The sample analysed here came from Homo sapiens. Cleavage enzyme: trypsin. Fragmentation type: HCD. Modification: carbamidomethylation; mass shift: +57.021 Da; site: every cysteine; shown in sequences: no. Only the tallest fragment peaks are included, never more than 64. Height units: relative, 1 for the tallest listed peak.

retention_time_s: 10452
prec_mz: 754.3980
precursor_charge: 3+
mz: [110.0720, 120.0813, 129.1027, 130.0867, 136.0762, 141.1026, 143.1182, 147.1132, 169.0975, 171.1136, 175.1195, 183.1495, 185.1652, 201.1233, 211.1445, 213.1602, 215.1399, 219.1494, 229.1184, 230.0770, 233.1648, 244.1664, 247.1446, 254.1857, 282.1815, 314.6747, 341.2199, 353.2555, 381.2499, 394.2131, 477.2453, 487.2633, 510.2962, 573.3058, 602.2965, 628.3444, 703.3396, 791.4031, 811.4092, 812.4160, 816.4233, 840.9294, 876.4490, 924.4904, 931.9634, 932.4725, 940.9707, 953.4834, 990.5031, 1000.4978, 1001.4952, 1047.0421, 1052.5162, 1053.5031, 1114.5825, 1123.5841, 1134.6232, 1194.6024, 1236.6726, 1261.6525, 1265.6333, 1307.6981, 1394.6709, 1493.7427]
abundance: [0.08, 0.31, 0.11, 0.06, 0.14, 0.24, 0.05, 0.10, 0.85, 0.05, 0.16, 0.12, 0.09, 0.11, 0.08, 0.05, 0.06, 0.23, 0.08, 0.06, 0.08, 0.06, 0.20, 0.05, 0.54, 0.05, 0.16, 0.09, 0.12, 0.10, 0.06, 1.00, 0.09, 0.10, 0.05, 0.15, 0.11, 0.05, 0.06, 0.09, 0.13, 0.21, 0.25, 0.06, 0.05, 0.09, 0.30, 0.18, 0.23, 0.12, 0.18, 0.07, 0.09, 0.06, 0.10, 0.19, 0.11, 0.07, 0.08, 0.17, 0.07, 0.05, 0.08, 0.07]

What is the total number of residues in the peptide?
Residue count: 22.

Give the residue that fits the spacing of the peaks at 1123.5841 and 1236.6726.
Observed 113.0885, residue mass 113.0841, matched to leucine or isoleucine (L/I).

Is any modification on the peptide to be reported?
The answer is no.

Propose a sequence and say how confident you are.
PAIVEAGGMQALGLHLTDPSQR - high

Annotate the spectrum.
y4 487.2633; b2 169.0975; b3 282.1815; y18(2+) 940.9707; y17(2+) 876.4490; a2 141.1026; y19(2+) 990.5031; y16(2+) 840.9294; y10 1123.5841; y8 953.4834; y1 175.1195; y7 816.4233; b4 381.2499; internal-VE-CO 201.1233; y6 703.3396; internal-IV-CO 185.1652; a4 353.2555; y18-H2O(2+) M+1 932.4725; b5 510.2962; y15(2+) 812.4160; imm H 110.0720; y11 1236.6726; internal-VE 229.1184; y20(2+) 1047.0421; internal-LT 215.1399; y8(2+) 477.2453; y18-H2O(2+) 931.9634; y5 602.2965; y12 1307.6981; internal-LG-CO 143.1182; a3 254.1857; internal-LG 171.1136; internal-IV 213.1602